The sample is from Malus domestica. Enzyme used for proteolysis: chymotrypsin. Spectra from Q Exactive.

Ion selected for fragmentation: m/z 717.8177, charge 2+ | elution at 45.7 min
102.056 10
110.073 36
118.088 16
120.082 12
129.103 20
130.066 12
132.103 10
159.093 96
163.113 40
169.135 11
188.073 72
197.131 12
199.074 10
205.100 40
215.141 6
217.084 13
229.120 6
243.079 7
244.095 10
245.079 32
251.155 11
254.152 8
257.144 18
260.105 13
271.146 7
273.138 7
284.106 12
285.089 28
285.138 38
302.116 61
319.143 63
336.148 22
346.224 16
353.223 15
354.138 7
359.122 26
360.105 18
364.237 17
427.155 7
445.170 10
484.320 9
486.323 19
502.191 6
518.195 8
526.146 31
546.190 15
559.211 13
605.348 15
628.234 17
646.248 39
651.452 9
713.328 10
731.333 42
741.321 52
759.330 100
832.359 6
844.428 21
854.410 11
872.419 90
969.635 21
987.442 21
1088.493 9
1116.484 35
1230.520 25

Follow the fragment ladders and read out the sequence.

In neutral form, the 2+ precursor at m/z 717.8177 has a mass of 1433.621 Da.

b ions, from the N-terminus, starting at a proton (1.007):
b2 285.138: +284.131 = maybe F + H; order not shown
b3 445.170: +160.032 = C(+57.02)
b4 502.191: +57.021 = G
b5 559.211: +57.020 = G
b6 646.248: +87.037 = S
b7 759.330: +113.082 = L/I
b8 872.419: +113.089 = L/I
b9 987.442: +115.023 = perhaps D
b10 1116.484: +129.042 = E
b11 1230.520: +114.036 = N
Mass difference, last b ion to MH+ minus H2O: 186.10 = W

Result: <284.131>C(+57.02)GGSLL<115.023>ENW, incomplete where a mass is shown. L stands for leucine or isoleucine, which have the same mass.

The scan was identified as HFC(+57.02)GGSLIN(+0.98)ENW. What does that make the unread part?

HF weighs 284.127, for the gap of 284.131.
N(+0.98) weighs 115.027, for the gap of 115.023.
Its calculated mass is 1433.603 Da, and the precursor gives 1433.621.

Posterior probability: 0.99
Identified fragments: y1 at 205.100, y2 at 319.143, b2 at 285.138, b3 at 445.170, b4 at 502.191, b5 at 559.211, b6 at 646.248, b7 at 759.330, b8 at 872.419, b9 at 987.442, b10 at 1116.484, b11 at 1230.520, y2-NH3 at 302.116, y4-NH3 at 546.190, b3-H2O at 427.155, b6-H2O at 628.234, b7-H2O at 741.321, b8-H2O at 854.410, a2 at 257.144, a7 at 731.333, a10 at 1088.493, internal N(+0.98)E-CO at 217.084, internal IN(+0.98) at 229.120, internal EN at 244.095, internal N(+0.98)E at 245.079, internal N(+0.98)EN at 359.122, E immonium at 102.056, H immonium at 110.073, F immonium at 120.082, W immonium at 159.093